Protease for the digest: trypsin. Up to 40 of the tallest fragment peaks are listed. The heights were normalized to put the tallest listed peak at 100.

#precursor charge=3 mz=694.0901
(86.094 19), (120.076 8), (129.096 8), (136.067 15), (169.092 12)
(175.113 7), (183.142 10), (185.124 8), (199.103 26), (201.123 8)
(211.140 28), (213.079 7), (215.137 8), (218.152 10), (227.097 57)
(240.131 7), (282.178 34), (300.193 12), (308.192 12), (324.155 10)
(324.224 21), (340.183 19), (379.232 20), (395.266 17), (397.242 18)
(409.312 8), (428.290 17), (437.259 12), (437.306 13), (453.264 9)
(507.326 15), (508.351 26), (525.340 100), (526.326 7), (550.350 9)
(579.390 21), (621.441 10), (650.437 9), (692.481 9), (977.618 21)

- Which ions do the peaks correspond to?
  m/z 86.094: imm(L/I)
m/z 201.123: y_2-NH3+
m/z 218.152: y_2+
m/z 282.178: b_3+
m/z 324.155: int PEP
m/z 324.224: int PLI
m/z 340.183: int PEI
m/z 379.232: int PPLA
m/z 395.266: b_4+
m/z 428.290: y_4+
m/z 508.351: b_5+
m/z 525.340: y_5+
m/z 579.390: b_6+
m/z 621.441: int PLILAL
m/z 692.481: b_7+
m/z 977.618: y_9+

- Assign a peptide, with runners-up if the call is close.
  APLILALANPEPEILPPLAK
Estimated probability: 0.99

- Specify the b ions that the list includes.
  b3, b4, b5, b6 and b7.